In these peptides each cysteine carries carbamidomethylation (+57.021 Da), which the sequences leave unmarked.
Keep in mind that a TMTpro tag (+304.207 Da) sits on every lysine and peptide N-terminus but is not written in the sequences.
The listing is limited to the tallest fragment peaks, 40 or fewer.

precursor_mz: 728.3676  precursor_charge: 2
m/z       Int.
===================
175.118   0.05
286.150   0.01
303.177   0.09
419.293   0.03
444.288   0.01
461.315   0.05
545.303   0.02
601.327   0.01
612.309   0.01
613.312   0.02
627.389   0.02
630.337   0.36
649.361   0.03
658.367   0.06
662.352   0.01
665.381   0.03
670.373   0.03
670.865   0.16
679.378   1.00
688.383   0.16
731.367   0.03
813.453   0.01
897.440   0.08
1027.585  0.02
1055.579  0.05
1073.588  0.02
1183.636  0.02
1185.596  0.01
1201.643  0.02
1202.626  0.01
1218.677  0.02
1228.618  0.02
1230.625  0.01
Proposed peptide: RPS(ph)GELEQR - very high
Modified residues: phosphorylation on S3 | Formula: C51[13C]7H100N17[15N]2O22P | Theoretical neutral mass: 1454.7203 Da | Precursor mass error: +0.2 ppm | Bonds covered: 5 of 8 | Source protein: Outer dynein arm-docking complex subunit 4 (ODAD4, Q96NG3) | Order not fixed by the main ion series: P2-S3, G4-E5, L6-E7
Interpreted peaks:
  175.118 y1
  286.150 y2-NH3
  303.177 y2
  461.315 b1
  545.303 y4
  627.389 b3-H3PO4
  679.378 precursor-H3PO4++
  731.367 y6
  813.453 b5-H3PO4
  897.440 y8-H3PO4
  1055.579 b7-H3PO4
  1183.636 b8-H3PO4

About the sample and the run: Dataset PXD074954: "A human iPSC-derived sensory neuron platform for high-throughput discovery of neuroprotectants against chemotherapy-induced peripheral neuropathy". Source species: Homo sapiens. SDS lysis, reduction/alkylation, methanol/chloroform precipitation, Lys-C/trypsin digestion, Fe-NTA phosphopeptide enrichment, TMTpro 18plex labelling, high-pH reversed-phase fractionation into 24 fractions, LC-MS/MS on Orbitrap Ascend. Sample details: run type: fraction series; extract: Fe-NTA phosphopeptide enrichment; fraction: 7. Protease for the digest: trypsin. MS instrument: Orbitrap Ascend | fragmentation: HCD.